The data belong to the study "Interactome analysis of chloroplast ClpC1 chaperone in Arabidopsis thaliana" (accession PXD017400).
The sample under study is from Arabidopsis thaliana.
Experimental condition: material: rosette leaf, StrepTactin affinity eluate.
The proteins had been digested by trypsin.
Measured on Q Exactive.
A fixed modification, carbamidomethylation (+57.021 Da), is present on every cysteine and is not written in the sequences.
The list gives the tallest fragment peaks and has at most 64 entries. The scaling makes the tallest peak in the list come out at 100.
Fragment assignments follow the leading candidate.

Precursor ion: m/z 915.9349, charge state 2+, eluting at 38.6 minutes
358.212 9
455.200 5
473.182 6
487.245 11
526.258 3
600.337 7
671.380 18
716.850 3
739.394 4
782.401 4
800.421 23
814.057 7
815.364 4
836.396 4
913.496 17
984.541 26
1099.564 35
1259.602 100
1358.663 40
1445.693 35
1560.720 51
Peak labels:
358.212,y4
487.245,y5
600.337,y6
671.380,y7
800.421,y8
913.496,y9
984.541,y10
1099.564,y11
1259.602,y12
1358.663,y13
1445.693,y14
1560.720,y15
782.401,y8-H2O
836.396,y16-NH3 2+
Proposed sequence: AAQDSVCDAIEAIEGGPK
Confidence: 0.99
PTMs: only the fixed ones | Calculated monoisotopic mass: 1829.8465 Da | Precursor error: +4.8 ppm | Intensity explained: 92% | Bonds covered: 12 of 17 | Residues whose order the peaks leave open: A1-Q3, G15-K18